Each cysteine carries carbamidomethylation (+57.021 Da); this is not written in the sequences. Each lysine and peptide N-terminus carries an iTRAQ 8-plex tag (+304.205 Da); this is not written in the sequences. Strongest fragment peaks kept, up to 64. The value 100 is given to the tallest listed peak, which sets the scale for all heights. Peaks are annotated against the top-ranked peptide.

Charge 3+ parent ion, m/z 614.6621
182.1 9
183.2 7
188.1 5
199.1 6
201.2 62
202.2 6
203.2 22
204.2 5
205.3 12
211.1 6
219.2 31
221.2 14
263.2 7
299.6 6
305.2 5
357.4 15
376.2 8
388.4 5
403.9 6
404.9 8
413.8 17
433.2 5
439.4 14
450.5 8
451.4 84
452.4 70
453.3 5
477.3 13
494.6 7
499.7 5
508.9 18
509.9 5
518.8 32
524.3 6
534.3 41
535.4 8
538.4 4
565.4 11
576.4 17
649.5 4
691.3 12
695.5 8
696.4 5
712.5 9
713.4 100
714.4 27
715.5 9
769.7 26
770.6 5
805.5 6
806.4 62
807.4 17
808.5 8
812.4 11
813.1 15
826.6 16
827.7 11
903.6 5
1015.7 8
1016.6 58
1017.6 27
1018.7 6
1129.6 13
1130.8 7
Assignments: y1 +K = 451.4, y3 +DM(ox) = 713.4, y3 2+ = 357.4, y4 +L = 826.6, y4 2+ = 413.8, y6 2+ +PL = 518.8, b2 +GD = 477.3, b4 +VD = 691.3, b5 +D = 806.4, b5 2+ = 403.9, b6 +P = 903.6, b7 +L = 1016.6, b7 2+ = 508.9, b8 +L = 1129.6, b8 2+ = 565.4, y3-H2O = 695.5, b3 or y7 2+ = 576.4, y3 iso1 = 714.4, b5 iso1 = 807.4, y4 iso1 = 827.7, b7 iso1 = 1017.6, b8 iso1 = 1130.8
Putative peptide: GDVDDPLLDM(ox)K (99%)
Molecular formula: C65[13C]14H132N18[15N]2O27S; Monoisotopic mass: 1840.9702 Da; Precursor error: -3.1 ppm; Intensity explained: 53%; Backbone bonds with an ion: 7 of 10; Precursor neutral mass: 1840.964 Da

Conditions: Sample origin: Rattus rattus. The sample: material: INS-1E insulinoma cells; strain: INS-1E. Proteolytic enzyme: trypsin. The instrument was LTQ Orbitrap Velos, and the fragmentation method was CID. Fragment m/z values are accurate only to about 0.5.